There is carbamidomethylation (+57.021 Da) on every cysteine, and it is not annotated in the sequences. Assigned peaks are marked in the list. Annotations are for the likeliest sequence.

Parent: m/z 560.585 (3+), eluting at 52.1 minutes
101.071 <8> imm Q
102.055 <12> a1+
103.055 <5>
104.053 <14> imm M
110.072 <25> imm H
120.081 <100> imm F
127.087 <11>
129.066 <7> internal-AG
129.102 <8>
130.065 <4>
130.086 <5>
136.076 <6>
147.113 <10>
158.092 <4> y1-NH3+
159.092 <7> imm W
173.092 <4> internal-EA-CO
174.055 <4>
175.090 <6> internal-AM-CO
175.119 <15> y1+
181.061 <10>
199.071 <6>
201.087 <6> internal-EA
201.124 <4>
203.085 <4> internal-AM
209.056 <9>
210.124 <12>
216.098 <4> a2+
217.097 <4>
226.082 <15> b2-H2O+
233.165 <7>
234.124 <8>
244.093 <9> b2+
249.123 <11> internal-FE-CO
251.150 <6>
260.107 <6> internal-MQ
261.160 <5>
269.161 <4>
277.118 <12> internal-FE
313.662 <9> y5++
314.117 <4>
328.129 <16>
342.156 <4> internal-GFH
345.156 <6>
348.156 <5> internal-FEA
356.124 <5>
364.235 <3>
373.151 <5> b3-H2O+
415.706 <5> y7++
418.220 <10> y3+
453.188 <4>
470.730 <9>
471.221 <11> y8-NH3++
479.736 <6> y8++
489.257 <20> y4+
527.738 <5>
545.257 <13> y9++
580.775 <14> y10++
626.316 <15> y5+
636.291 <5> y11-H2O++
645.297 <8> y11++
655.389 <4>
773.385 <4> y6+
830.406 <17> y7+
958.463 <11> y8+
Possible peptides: {"ENFEAMQGFHAGWR": "99%"}
Formula: C75H102N22O21S | Theoretical neutral mass: 1678.7311 Da | Explained intensity: 70% | Bonds covered: 11 of 13 | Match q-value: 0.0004 | Protein match: Lactaldehyde dehydrogenase (aldA, P25553) | Position in protein: 440-453 | Protein's organism: Escherichia coli | Order not shown by the fragments: E1-N2, G12-W13

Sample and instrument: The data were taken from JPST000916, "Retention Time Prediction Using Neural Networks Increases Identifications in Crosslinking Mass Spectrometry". Sample origin: Escherichia coli. Sample details: strain: K-12 BW25113; material: cell lysate (soluble high molecular weight proteome); treatment: crosslinked with disuccinimidyl suberate; extract: SEC fractions pooled, SCX and hSAX fractionation; fraction: SCX 18, hSAX 10. Proteins were digested with trypsin. Instrument = Q Exactive.